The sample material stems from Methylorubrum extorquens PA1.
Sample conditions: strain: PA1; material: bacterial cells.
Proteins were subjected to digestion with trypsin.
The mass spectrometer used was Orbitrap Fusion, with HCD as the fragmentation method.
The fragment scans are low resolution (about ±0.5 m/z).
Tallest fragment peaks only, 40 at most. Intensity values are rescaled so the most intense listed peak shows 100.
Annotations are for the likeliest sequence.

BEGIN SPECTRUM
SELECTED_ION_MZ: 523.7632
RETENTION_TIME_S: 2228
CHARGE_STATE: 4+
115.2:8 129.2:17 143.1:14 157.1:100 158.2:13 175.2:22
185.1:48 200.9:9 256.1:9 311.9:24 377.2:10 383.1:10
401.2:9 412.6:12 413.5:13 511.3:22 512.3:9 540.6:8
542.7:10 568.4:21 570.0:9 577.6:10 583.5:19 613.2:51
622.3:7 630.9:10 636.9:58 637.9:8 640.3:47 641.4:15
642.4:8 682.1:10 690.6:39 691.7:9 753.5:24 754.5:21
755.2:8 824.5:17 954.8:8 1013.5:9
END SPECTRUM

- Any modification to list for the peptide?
  None to report.

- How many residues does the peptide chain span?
  It has 19 residues.

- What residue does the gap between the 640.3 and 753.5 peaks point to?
  With a residue mass of 113.1, leucine or isoleucine (L/I) matches the gap of 113.2.

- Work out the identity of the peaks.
  175.2: y1
383.1: y3
511.3: y4
640.3: y5
753.5: y6
377.2: y6^2+
824.5: y7
577.6: y10^2+
690.6: y12^2+
613.2: y16^3+
954.8: y17^2+
636.9: y17^3+
185.1: b2
256.1: b3
622.3: y5-H2O
157.1: a2 or y1-H2O
512.3: y4 isotope
641.4: y5 isotope

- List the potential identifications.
  ALAAEEKPEAEEALEQAHR
Posterior probability: 99%

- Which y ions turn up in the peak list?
  y1, y3, y4, y5, y6, y7, y10, y12, y16 and y17.